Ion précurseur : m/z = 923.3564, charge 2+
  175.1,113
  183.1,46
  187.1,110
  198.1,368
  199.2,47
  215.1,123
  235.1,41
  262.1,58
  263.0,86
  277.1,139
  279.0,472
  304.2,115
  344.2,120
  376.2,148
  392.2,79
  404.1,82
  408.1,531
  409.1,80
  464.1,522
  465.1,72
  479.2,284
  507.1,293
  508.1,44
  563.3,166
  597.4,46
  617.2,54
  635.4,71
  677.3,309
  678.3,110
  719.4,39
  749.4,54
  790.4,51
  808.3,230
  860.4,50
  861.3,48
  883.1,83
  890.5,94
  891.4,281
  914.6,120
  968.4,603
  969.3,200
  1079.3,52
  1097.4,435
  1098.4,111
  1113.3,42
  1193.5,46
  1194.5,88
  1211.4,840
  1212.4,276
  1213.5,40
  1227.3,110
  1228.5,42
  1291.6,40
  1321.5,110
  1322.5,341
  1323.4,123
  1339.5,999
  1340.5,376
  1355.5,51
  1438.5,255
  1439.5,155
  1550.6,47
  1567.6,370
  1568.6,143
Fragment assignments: y1 = 175.1, y2 = 304.2, y3 = 464.1, y4 = 563.3, y5 = 677.3, y6 = 808.3, y7 = 968.4, y8 = 1097.4, y9 = 1211.4, y10 = 1339.5, y11 = 1438.5, y12 = 1567.6, b2 = 279.0, b3 = 408.1, b4 = 507.1, b5 = 635.4, b6 = 749.4, y6-H2O = 790.4, y8-H2O = 1079.3, y9-H2O = 1193.5, y9-NH3 = 1194.5, y9-H2O++ = 597.4, y10-H2O = 1321.5, y10-NH3 = 1322.5, y12-NH3 = 1550.6, b2-NH3 = 262.1, b5-H2O = 617.2, b7-H2O = 860.4, a4 = 479.2, parent-H2O++ = 914.6, b3 M+1 = 409.1, y3 M+1 = 465.1, b4 M+1 = 508.1, y5 M+1 = 678.3, y7 M+1 = 969.3, y8 M+1 = 1098.4, y9 M+1 = 1212.4, y10-NH3 M+1 = 1323.4, y10 M+1 = 1340.5, y11 M+1 = 1439.5, y12 M+1 = 1568.6
Peptide call: MM[Oxidation]EVQNEC[Carbamidomethyl]MNVC[Carbamidomethyl]ER
ID confidence: 0.75
Alternative assignments: M[Oxidation]MEVQNEC[Carbamidomethyl]MNVC[Carbamidomethyl]ER [0.25]
Species: Danio rerio

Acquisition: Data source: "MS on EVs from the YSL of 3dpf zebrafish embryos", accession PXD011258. The sample analysed here came from Danio rerio. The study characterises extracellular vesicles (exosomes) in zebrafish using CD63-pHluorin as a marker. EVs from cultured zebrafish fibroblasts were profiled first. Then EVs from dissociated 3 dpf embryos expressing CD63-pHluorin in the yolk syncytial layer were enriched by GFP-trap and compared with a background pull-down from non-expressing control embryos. Experimental condition: material: extracellular vesicles. For digestion, trypsin was used. Run on LTQ Orbitrap, fragmented with HCD. Fragment masses are of low resolution, good to about 0.5 m/z.